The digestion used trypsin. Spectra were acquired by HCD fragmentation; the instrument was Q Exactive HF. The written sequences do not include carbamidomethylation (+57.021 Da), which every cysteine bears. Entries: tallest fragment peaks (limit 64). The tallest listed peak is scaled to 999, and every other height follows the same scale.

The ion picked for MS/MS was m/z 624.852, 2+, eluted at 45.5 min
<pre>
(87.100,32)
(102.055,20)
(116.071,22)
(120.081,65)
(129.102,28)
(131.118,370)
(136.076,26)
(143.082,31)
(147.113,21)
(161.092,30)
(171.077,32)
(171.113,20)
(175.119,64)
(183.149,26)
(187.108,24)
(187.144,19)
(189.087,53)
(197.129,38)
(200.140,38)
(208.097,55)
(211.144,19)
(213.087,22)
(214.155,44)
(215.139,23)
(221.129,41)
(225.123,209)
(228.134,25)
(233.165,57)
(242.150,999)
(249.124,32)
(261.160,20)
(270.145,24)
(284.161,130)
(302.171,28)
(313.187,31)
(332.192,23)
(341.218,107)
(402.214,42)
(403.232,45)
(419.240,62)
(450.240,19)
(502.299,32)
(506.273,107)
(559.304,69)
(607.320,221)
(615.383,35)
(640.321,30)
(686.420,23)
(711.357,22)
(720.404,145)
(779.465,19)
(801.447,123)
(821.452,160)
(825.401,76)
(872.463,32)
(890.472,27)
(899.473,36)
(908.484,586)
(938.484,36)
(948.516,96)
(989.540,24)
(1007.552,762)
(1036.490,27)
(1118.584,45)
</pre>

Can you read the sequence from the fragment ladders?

The 2+ precursor ion, m/z 624.852, has neutral mass 1247.689 Da.

Beginning at water plus a proton (19.018), read the y ions from the C-terminus:
y1 175.119: +156.101 = R
y3 419.240: +244.121 = a gap (could be F + P, or L/I + M, in either order)
y4 506.273: +87.033 = S
y5 607.320: +101.047 = T
y6 720.404: +113.084 = L/I
y7 821.452: +101.048 = T
y8 908.484: +87.032 = S
y9 1007.552: +99.068 = V
Whole peptide (MH+) minus the last y ion: 241.14 = a gap (could be L/I + Q, in either order)

b series from the N-terminal end, starting value H+ (1.007):
b2 242.150: +241.143 = a gap (could be L/I + Q, in either order)
b3 341.218: +99.068 = V

These singly charged ions give only part of the sequence: (241.143 Da)VSTLTS(244.121 Da)R. Mass does not tell L from I, so L stands for either.

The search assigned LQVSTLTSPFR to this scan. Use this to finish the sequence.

241.143: LQ, 241.143 by calculation
244.121: PF, 244.121 by calculation
The peptide's calculated mass is 1247.687 Da.

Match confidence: secure, 99%
Explained peaks: immonium F (120.081), int. ST-CO (161.092), int. ST-H2O (171.077), y1 (175.119), int. VS (187.108), int. TL-CO (187.144), int. ST (189.087), int. TL-H2O (197.129), int. QV-CO (200.140), a2 (214.155), int. TL (215.139), b2-NH3 (225.123), int. QV (228.134), b2 (242.150), int. STL-H2O (284.161), int. STL (302.171), b3 (341.218), y3-NH3 (402.214), y3 (419.240), y4 (506.273), y10-H2O(2+) (559.304), y5 (607.320), y6 (720.404), y7 (821.452), y8-H2O (890.472), y8 (908.484), y9-H2O (989.540), y9 (1007.552), y10-NH3 (1118.584)